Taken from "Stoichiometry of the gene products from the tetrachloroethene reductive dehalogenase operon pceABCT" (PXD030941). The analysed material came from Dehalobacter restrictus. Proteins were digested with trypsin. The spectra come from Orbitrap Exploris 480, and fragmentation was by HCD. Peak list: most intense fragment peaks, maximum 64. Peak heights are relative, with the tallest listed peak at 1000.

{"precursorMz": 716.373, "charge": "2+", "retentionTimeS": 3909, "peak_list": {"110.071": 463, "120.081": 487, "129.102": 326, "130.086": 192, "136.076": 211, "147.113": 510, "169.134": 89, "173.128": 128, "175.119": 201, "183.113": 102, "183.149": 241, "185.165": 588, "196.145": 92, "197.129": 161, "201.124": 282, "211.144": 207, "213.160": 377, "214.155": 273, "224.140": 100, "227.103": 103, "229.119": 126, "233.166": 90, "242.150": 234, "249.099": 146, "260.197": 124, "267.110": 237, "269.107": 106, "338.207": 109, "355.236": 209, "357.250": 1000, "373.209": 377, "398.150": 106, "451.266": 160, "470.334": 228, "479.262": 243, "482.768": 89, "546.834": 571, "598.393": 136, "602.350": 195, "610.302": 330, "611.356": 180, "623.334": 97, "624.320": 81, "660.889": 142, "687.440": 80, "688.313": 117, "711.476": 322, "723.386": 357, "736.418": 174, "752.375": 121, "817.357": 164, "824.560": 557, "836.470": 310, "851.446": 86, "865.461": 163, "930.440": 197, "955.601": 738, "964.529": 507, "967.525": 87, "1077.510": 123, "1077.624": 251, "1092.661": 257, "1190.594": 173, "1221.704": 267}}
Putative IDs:
1. QLLFLEAEDPEK	99%
Monoisotopic mass: 1430.7293 Da
Matched intensity: 23%
Bond coverage: 7 of 11
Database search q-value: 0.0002
Protein match: ATP-dependent Clp protease proteolytic subunit (clpP, A0A857DND8)
Species: Dehalobacter restrictus
Measured neutral mass: 1430.731 Da
Peptide ends: one end was not made by the enzyme
Order taken from the database: Q1-L2, A7-D9, P10-E11
Interpreted peaks: 120.081: immonium F | 129.102: y1-H2O | 130.086: y1-NH3 | 147.113: y1 | 214.155: a2 | 224.140: b2-H2O | 242.150: b2 | 338.207: b3-NH3 | 355.236: b3 | 373.209: y3 | 688.313: y6 | 817.357: y7 | 930.440: y8 | 1077.510: y9 | 1190.594: y10